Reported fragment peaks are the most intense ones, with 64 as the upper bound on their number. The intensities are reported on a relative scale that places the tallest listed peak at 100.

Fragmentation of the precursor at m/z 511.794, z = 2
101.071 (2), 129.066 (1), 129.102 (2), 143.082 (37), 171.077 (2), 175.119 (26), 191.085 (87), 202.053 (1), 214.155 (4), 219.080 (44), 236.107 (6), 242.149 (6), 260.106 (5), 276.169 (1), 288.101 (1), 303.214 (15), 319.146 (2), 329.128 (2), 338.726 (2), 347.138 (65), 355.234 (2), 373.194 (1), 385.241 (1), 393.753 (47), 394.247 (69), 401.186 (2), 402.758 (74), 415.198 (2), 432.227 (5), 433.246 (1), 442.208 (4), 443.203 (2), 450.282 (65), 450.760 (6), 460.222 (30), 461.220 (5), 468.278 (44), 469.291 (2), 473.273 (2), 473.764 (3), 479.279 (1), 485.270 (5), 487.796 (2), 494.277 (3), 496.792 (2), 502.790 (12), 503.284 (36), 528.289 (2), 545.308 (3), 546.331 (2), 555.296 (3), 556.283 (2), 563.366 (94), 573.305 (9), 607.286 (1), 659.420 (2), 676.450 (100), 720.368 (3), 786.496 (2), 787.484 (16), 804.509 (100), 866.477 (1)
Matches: {"SMQLLFKR": "99%"}
Modifications: none | Neutral mass: 1021.573 Da | Residues the ladder does not order: none
Ions assigned:
101.071 2 immonium Q
129.066 1 n/a
129.102 2 n/a
143.082 37 n/a
171.077 2 n/a
175.119 26 y1
191.085 87 a2
202.053 1 n/a
214.155 4 int(QL-28)
219.080 44 b2
236.107 6 n/a
242.149 6 int(QL)
260.106 5 int(MQ)
276.169 1 int(FK)
288.101 1 n/a
303.214 15 y2
319.146 2 a3
329.128 2 b3-18
338.726 2 y5(2+)
347.138 65 b3
355.234 2 int(QLL)
373.194 1 n/a
385.241 1 n/a
393.753 47 n/a
394.247 69 y6-17(2+)
401.186 2 n/a
402.758 74 y6(2+)
415.198 2 n/a
432.227 5 a4
433.246 1 n/a
442.208 4 b4-18
443.203 2 n/a
450.282 65 y3
450.760 6 n/a
460.222 30 b4
461.220 5 n/a
468.278 44 y7(2+)
469.291 2 n/a
473.273 2 n/a
473.764 3 n/a
479.279 1 n/a
485.270 5 n/a
487.796 2 n/a
494.277 3 n/a
496.792 2 n/a
502.790 12 precursor-18(2+)
503.284 36 precursor-17(2+)
528.289 2 n/a
545.308 3 a5
546.331 2 n/a
555.296 3 b5-18
556.283 2 b5-17
563.366 94 y4
573.305 9 b5
607.286 1 n/a
659.420 2 y5-17
676.450 100 y5
720.368 3 b6
786.496 2 n/a
787.484 16 y6-17
804.509 100 y6
866.477 1 n/a

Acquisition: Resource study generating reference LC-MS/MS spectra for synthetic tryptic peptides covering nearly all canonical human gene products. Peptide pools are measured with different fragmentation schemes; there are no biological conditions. The sample: run type: standard. Fragmentation type: HCD. The sample consists of synthetic peptides.